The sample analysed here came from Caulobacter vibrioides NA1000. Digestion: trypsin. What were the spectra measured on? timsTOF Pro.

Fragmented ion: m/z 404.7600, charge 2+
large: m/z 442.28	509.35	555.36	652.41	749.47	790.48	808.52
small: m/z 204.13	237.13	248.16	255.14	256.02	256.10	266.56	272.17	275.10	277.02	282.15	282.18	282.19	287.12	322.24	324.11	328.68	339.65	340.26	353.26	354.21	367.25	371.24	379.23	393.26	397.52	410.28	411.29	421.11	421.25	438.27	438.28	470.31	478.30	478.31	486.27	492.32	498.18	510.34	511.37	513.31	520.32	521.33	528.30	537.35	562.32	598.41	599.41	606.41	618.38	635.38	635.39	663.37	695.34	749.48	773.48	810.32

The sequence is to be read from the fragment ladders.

For precursor m/z 404.7600 and charge 2+: neutral mass 807.505 Da.

With water plus a proton (19.018) as the starting point, the y ladder from the C-terminus reads:
y2 272.17: +253.15 = a gap that could be P + R
y3 371.24: +99.07 = V
y4 442.28: +71.04 = A
y5 555.36: +113.08 = L/I
y6 652.41: +97.05 = P
Mass difference, last y ion to MH+: 156.10 = R

Beginning at a proton (1.007), read the b ions from the N-terminus:
b? 367.25: +366.24 = residues not identified by this step
b? 438.28: +71.03 = A
b? 537.35: +99.07 = V
The last b ion falls 253.15 short of MH+ minus water, which corresponds to a gap that could be P + R

Reading, N- to C-terminus: RPLAV{253.15} (unresolved stretches are given as masses). L = Leu or Ile.

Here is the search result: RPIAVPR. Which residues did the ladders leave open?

- PR: calculated 253.154, observed 253.15
Total: 807.508 Da calculated, 807.505 Da from the precursor.

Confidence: 99%
Identified fragments:
y2-NH3: 255.14
y2: 272.17
y3-NH3: 354.21
b3: 367.25
y3: 371.24
b4-NH3: 421.25
b4: 438.28
y4: 442.28
a5: 509.35
b5-NH3: 520.32
b5: 537.35
y5: 555.36
y6-NH3: 635.39
y6: 652.41
parent: 808.52